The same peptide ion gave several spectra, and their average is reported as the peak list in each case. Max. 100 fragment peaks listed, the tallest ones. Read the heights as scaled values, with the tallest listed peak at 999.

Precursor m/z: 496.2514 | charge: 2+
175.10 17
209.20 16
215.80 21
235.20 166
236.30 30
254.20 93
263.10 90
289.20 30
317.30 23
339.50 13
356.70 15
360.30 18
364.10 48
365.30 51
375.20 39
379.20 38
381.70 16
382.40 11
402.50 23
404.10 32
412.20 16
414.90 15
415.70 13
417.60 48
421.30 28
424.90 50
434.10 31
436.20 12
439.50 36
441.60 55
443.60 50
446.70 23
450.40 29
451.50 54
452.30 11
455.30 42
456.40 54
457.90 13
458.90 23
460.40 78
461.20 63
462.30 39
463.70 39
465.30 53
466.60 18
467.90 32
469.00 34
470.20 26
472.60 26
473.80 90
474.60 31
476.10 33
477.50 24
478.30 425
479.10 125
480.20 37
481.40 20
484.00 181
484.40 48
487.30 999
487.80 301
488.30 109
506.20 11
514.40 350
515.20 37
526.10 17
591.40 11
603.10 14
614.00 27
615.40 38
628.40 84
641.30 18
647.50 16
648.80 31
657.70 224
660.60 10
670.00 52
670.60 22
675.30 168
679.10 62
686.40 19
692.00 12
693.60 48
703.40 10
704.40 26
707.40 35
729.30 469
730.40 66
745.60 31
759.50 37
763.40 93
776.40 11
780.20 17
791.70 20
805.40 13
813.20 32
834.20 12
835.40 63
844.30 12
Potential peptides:
  YVTNPGANR, probability 99%
Elemental formula: C42H66N14O14 | Stretches of unproven order: Y1-V2, P5-A7, N8-R9
Annotated peaks: 235.20 is a2, 263.10 is b2, 289.20 is y2, 364.10 is b3, 478.30 is b4, 479.10 is b4 M+1, 487.30 is parent-H2O++, 514.40 is y5, 615.40 is b6-NH3, 628.40 is y6, 729.30 is y7, 730.40 is y7 M+1

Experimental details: The sample originates from Schizosaccharomyces pombe. These are CID spectra. Fragments were measured at unit resolution, so match them within 0.5 m/z.